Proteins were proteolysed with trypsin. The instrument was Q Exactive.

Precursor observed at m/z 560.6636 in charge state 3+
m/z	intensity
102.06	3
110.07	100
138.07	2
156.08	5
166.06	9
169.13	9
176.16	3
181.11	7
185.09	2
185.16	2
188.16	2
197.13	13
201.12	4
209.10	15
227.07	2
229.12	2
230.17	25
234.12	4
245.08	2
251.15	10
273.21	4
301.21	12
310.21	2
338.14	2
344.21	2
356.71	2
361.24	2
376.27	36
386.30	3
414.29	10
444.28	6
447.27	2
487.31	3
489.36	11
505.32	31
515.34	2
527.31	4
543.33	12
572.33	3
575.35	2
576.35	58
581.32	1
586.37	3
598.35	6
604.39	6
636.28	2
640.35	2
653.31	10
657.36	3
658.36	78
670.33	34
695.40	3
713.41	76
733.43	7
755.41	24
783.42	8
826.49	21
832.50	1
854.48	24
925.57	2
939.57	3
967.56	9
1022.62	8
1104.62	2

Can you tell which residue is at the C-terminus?
K, lysine.

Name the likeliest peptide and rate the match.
{"(tmt)-AIEDPVIHAEK(tmt)": "very high, 99%"}

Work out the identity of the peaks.
imm. E at 102.06, imm. H at 110.07, internal PV-CO at 169.13, internal HA-CO at 181.11, internal PV at 197.13, internal HA at 209.10, internal ED-H2O at 227.07, cleaved tag at 230.17, internal ED at 245.08, internal IH at 251.15, a1 at 273.21, b1 at 301.21, internal PVI at 310.21, internal HAE at 338.14, y1 at 376.27, a2 at 386.30, b2 at 414.29, internal PVIH at 447.27, y2-H2O at 487.31, y2 at 505.32, a3 at 515.34, b3 at 543.33, y3 at 576.35, b4-H2O at 640.35, b4 at 658.36, y4-H2O at 695.40, y4 at 713.41, b5 at 755.41, y5 at 826.49, b6 at 854.48, y6 at 925.57, a7 at 939.57, b7 at 967.56, y7 at 1022.62, b8 at 1104.62

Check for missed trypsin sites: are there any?
No missed cleavages.

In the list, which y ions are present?
y1, y2, y3, y4, y5, y6 and y7.

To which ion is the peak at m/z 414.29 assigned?
The peak at m/z 414.29 is b2: the first 2 residues (AI), charge 1+.